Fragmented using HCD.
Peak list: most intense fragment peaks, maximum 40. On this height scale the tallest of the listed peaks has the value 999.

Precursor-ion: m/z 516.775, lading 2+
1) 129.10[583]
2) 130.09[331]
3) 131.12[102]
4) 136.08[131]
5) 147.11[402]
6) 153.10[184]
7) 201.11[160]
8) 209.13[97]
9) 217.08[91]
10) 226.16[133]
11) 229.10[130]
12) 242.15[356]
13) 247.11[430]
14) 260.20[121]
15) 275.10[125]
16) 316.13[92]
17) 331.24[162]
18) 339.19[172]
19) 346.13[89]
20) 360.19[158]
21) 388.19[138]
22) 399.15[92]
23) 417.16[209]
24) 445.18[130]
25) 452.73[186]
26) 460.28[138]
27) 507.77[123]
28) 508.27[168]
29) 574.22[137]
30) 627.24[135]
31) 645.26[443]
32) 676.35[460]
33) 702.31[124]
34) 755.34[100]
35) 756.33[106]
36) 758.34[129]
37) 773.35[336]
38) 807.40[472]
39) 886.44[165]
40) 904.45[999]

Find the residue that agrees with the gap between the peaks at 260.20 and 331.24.
It works out to 71.04, which fits alanine (A) (residue mass 71.04).

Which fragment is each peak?
- y8, 904.45
- y1-H2O, 129.10
- y7, 807.40
- y6, 676.35
- internal-PMSEEA, 645.26
- y1, 147.11
- b7, 773.35
- y1-NH3, 130.09
- internal-SEEA, 417.16
- y8++, 452.73
- b3-H2O, 339.19
- parent-NH3++, 508.27
- b8, 886.44
- y3, 331.24
- internal-PM-CO, 201.11
- y4, 460.28
- internal-PMSEE, 574.22
- b2, 226.16
- internal-PMSE, 445.18
- internal-PM, 229.10
- b6, 702.31
- parent-H2O++, 507.77
- y2, 260.20
- b7-NH3, 756.33
- b7-H2O, 755.34
- b2-NH3, 209.13
- internal-PMS, 316.13
- internal-SE, 217.08
- internal-SEE, 346.13

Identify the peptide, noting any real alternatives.
KPMSEEAIK
ID confidence: 99%

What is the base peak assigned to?
Peak m/z 904.45 -> y8: the last 8 residues (PMSEEAIK), charge 1+.

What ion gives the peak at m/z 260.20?
That's y2 at m/z 260.20, in other words the last 2 residues (IK), charge 1+.

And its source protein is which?
Centrosomal protein of 76 kDa (CEP76, Q8TAP6), residues 489 to 497.